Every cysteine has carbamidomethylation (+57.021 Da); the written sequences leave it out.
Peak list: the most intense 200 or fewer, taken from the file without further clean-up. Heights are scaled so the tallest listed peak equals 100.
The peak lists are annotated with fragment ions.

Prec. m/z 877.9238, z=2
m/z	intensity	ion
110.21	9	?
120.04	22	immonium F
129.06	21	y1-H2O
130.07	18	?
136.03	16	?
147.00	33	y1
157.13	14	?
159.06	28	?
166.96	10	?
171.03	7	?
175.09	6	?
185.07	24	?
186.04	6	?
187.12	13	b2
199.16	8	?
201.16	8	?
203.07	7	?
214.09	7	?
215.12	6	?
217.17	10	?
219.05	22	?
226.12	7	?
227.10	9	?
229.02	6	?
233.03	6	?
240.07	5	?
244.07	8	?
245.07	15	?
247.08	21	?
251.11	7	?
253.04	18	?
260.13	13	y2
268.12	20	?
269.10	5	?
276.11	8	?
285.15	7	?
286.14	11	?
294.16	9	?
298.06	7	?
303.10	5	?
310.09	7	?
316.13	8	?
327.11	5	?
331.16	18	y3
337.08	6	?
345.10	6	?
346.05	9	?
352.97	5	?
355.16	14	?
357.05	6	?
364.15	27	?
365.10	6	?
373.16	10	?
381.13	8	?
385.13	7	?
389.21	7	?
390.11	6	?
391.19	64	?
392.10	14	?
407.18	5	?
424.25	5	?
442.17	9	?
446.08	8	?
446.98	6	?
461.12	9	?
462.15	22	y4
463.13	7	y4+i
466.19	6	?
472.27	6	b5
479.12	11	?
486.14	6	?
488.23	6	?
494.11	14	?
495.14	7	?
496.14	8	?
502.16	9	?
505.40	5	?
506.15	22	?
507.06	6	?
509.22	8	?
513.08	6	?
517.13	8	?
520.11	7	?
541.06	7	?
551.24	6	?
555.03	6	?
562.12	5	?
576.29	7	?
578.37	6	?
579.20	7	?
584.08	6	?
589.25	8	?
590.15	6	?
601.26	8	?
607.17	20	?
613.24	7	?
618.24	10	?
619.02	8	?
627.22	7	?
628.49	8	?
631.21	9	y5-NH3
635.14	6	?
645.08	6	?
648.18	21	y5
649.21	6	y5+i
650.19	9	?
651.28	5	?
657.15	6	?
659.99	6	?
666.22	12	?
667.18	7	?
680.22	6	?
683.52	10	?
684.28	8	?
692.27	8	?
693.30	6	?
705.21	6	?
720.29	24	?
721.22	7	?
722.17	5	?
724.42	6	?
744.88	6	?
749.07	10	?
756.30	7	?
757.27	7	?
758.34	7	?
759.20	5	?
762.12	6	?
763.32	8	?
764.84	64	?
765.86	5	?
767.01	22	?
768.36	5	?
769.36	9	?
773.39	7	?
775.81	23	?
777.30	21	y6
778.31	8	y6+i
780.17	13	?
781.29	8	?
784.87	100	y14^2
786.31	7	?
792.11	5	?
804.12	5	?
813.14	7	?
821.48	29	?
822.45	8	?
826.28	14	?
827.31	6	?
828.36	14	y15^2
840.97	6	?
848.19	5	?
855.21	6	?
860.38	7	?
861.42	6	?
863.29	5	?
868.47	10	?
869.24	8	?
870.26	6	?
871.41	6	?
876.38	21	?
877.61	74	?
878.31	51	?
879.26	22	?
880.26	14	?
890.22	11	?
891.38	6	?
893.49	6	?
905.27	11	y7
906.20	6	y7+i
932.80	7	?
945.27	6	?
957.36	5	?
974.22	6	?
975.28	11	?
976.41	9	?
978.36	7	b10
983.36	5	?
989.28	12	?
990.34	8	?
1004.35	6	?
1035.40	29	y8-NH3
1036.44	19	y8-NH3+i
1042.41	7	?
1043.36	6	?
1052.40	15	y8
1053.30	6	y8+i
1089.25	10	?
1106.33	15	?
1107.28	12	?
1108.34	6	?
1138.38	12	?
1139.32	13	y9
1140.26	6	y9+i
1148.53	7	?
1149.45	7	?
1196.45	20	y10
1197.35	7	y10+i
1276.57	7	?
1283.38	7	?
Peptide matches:
#1 VSPSTSGSFQEWMAIK: 0.99
Mods: none
Elemental formula: C78H119N19O25S
Precursor mass error: -0.8 ppm
Share of listed intensity explained: 21%
Cleavages seen: 13 of 15
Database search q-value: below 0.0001
Protein: Protein MBD-R2 (MBD-R2, Q9VGA4)
Residues: 257-272
Taxon: Drosophila melanogaster
Measured neutral mass: 1753.833 Da
Residues whose order the peaks leave open: P3-T5

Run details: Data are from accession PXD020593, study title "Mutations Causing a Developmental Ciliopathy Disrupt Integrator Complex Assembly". The study covers Drosophila melanogaster and Homo sapiens. Conditions of this sample: strain: S2. Digestion was done with trypsin. MS/MS acquired on Orbitrap Fusion. Fragments were measured at unit resolution, so match them within 0.5 m/z.